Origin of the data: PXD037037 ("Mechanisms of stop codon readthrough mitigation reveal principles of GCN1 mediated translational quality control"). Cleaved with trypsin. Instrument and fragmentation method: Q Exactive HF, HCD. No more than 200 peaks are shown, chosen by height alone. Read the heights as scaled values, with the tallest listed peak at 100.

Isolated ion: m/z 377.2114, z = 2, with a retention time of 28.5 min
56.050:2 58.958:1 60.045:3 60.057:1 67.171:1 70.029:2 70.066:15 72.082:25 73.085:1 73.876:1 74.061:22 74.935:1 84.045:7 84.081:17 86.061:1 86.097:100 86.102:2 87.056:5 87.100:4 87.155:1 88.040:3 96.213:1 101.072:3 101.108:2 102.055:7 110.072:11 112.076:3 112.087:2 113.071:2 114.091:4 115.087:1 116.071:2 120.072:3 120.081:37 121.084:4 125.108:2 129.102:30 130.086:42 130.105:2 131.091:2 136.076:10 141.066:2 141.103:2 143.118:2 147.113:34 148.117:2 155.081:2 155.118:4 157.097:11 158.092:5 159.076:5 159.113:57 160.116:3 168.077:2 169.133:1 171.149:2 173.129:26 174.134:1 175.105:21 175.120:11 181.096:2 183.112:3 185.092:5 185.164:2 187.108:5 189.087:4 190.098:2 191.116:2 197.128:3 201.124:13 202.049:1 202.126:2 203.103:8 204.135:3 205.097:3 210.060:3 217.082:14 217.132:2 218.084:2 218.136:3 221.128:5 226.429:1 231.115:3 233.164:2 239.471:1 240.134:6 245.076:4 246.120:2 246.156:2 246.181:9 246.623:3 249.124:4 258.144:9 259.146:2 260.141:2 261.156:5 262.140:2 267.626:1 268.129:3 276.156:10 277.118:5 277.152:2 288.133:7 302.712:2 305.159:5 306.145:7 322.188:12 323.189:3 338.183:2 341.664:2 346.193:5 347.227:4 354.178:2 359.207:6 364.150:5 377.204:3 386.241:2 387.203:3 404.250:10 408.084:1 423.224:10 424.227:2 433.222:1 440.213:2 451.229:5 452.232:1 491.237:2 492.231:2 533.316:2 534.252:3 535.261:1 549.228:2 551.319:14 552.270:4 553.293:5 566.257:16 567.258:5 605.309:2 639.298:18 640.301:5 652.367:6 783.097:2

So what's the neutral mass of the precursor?
The calculation (m/z − 1.00728) × 2 returns 752.408 Da.

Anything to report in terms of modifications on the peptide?
Negative.

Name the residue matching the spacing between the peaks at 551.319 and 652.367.
The gap equals 101.048 and corresponds to threonine (T), which has a residue mass of 101.048.

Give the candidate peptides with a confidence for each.
TTFGTVK
Estimated confidence: secure, 99%

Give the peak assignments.
147.11,y1
246.18,y2
347.23,y3
404.25,y4
551.32,y5
652.37,y6
203.10,b2
129.10,y1-H2O
130.09,y1-NH3
386.24,y4-H2O
185.09,b2-H2O
74.06,a1
175.11,a2
240.13,int(GTV-H2O)
258.14,int(GTV)
288.13,int(TFG-H2O)
306.15,int(TFG)
72.08,immonium V
84.08,immonium K-NH3
101.11,immonium K
120.08,immonium F
73.09,immonium V M+1
121.08,immonium F M+1
130.11,y1-H2O M+1
131.09,y1-NH3 M+1
148.12,y1 M+1
259.15,int(GTV) M+1

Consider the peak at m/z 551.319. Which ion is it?
m/z 551.319, ion y5, the last 5 residues (FGTVK), charge 1+.